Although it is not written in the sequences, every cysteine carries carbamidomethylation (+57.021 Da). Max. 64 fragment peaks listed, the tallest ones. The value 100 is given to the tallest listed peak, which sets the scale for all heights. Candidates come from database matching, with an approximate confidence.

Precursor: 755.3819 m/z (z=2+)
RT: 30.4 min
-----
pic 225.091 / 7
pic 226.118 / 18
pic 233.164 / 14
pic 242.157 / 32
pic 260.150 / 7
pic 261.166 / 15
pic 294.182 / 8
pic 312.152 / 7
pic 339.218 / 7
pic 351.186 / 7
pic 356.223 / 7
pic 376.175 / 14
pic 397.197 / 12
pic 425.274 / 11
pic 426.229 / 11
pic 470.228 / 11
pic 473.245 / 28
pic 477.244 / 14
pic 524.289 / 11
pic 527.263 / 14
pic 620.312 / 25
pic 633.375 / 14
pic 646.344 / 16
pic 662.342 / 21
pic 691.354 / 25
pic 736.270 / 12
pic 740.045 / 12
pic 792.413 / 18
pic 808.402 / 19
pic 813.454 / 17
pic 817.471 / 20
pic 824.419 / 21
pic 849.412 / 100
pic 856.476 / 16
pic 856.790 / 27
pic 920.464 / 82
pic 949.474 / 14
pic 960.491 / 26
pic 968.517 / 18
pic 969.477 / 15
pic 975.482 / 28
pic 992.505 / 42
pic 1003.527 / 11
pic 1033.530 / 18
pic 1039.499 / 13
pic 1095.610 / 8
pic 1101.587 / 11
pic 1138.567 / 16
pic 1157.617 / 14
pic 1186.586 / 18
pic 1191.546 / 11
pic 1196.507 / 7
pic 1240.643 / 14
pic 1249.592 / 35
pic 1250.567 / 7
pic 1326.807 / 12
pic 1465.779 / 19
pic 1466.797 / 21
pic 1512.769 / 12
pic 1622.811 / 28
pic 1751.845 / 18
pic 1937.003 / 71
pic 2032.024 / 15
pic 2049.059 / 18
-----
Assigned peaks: 473.245 [y4], 620.312 [y5], 691.354 [y6], 792.413 [y7], 849.412 [y8], 920.464 [y9], 1033.530 [y10], 1249.592 [y12], 261.166 [b2], 376.175 [b3], 477.244 [b4], 233.164 [a2]
Candidate sequences:
* FIDTLAGTAFPNSR (confidence 99%)
PTMs: none
Elemental formula: C68H104N18O21
Calculated mass: 1508.7623 Da
Mass error: -8.7 ppm
Share of listed intensity explained: 31%
Protein: Phosphomethylpyrimidine synthase (thiC, A6TGQ1)
Residues: 18-31
Protein's organism: Klebsiella pneumoniae
Measured neutral mass: 1508.749 Da

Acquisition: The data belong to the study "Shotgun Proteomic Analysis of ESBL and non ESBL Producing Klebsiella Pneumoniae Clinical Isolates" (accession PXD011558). In terms of species, the sample is from Klebsiella pneumoniae subsp. pneumoniae KP5-1. Proteins reduced with DTT, alkylated with iodoacetamide and digested overnight with trypsin at 37°C; analysed by shotgun LC-MS/MS on a TripleTOF 5600. Peptides were produced with trypsin as the protease. Data were collected on TripleTOF 5600.